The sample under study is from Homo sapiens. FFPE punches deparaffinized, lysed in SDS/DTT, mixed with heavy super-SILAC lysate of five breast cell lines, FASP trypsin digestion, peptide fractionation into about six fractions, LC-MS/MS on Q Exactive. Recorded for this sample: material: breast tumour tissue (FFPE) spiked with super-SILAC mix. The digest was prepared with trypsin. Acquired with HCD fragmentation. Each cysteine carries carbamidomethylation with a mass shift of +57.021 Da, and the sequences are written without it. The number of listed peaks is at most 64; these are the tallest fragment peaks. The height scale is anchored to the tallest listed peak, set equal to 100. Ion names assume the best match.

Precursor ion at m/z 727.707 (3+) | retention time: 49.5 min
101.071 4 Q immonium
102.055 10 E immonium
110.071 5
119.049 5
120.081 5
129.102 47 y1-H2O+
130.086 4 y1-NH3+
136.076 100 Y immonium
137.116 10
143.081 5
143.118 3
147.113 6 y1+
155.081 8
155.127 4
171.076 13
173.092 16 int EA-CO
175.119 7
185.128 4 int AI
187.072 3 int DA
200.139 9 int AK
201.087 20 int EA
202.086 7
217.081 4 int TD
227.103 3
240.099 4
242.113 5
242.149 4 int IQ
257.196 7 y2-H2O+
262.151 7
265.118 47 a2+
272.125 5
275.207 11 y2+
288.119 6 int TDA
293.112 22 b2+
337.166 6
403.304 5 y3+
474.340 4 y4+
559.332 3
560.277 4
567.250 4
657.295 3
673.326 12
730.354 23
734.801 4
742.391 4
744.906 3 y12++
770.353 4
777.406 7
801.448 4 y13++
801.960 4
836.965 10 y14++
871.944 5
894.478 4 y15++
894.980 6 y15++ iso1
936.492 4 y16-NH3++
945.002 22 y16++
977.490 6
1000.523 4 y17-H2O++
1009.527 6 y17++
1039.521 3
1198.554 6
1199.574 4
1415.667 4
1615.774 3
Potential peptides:
#1 YETDAIQRTEELEEAKKK [0.99]
Formula: C93H153N25O35; Theoretical neutral mass: 2180.0961 Da; Matched intensity: 66%; Cleavages seen: 10 of 17; Measured neutral mass: 2180.099 Da; Residues whose order the peaks leave open: Q7-E14